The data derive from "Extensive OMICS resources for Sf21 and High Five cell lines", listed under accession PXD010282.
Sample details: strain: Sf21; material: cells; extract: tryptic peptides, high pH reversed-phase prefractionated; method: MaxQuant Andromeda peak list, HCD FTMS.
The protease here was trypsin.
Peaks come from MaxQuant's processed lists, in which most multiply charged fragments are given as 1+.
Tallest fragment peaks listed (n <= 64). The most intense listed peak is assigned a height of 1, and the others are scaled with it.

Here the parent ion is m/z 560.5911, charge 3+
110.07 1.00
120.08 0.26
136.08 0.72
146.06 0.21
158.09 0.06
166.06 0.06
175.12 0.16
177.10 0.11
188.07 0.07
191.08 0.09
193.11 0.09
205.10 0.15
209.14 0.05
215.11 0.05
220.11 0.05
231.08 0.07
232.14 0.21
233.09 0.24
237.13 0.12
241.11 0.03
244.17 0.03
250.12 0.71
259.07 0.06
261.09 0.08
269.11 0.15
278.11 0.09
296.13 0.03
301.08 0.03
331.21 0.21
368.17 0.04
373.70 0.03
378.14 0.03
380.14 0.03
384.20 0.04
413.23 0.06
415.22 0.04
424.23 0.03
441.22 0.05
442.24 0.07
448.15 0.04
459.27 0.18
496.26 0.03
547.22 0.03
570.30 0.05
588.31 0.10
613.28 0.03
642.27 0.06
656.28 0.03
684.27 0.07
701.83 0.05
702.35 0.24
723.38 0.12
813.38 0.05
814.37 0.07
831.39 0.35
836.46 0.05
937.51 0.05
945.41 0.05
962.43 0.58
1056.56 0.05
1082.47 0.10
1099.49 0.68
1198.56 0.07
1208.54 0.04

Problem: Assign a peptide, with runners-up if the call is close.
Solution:
#1 NYGFVHMENEQVGR: almost certain, 99%

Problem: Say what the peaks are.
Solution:
175.12 → y1
232.14 → y2
331.21 → y3
459.27 → y4
588.31 → y5
702.35 → y6
831.39 → y7
962.43 → y8
1099.49 → y9
1198.56 → y10
701.83 → y12++
278.11 → b2
158.09 → y1-NH3
215.11 → y2-NH3
442.24 → y4-NH3
570.30 → y5-H2O
813.38 → y7-H2O
814.37 → y7-NH3
945.41 → y8-NH3
1082.47 → y9-NH3
261.09 → b2-NH3
250.12 → a2
177.10 → internal-GF-CO
205.10 → internal-GF
209.14 → internal-VH-CO
237.13 → internal-VH
241.11 → internal-HM-CO
269.11 → internal-HM
384.20 → internal-FVH
110.07 → imm(H)
120.08 → imm(F)
136.08 → imm(Y)

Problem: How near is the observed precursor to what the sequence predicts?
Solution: Error in ppm: -0.4 (calculated m/z 560.5913).